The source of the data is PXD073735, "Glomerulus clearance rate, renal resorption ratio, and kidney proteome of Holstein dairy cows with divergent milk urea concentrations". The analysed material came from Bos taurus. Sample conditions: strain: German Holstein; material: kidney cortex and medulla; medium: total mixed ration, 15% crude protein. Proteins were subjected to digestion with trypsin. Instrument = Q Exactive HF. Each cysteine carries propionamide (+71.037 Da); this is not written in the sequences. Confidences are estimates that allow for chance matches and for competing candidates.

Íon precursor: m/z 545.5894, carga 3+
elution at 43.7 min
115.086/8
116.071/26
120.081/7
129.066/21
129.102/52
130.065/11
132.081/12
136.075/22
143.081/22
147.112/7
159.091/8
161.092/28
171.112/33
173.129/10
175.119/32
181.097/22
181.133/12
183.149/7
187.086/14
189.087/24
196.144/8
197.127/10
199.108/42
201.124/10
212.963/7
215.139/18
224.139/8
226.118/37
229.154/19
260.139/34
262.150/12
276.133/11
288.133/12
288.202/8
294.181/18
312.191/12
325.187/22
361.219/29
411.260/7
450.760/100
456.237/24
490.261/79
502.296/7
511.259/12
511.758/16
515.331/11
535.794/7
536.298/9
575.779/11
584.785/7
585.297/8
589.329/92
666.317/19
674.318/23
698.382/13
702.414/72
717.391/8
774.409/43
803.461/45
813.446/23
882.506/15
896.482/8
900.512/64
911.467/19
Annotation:
  774.409 y7
  175.119 y1
  456.237 y8^2
  136.075 immonium Y
  911.467 y8
  666.317 y11^2
  511.758 y9-17^2
  511.259 y9-18^2
  515.331 y4
  575.779 y10-18^2
  276.133 a2
  288.202 y2
  717.391 y6
  159.091 immonium W
  584.785 y10^2
ID: TW(ox)YEQHGSDLNLR
Confidence: tentative
Runners-up: none
Precursor neutral mass: 1633.746 Da